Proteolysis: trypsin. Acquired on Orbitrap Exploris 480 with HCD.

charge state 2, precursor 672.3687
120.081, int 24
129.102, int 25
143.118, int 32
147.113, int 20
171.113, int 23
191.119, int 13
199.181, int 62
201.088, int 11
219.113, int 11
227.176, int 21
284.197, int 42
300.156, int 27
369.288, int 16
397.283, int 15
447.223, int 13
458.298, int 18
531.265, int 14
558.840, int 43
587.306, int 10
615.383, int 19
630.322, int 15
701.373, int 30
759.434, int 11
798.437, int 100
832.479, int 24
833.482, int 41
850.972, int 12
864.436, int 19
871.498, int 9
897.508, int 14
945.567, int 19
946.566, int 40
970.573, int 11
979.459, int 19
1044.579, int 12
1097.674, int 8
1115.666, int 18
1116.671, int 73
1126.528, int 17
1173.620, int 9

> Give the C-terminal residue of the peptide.
Lysine, K.

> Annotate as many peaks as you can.
  147.113 y_1 +K
  458.298 y_4 +PIT
  798.437 y_7 +PNE
  897.508 y_8 +V
  1044.579 y_9 +F
  1173.620 y_10 +E
  587.306 y_10 2+
  171.113 b_2 +GI
  300.156 b_3 +E
  447.223 b_4 +F
  129.102 y_1-H2O
  143.118 a_2
  120.081 Imm-F

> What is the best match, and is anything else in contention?
GIEFVPNEPITK 99%

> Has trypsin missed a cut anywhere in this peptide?
No missed cleavages.

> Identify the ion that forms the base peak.
The ion y_7 accounts for m/z 798.437: the last 7 residues (PNEPITK), charge 1+.

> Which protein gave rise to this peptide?
5,10-methylenetetrahydromethanopterin reductase (mer, Q6M159, Methanococcus maripaludis), residues 4 to 15.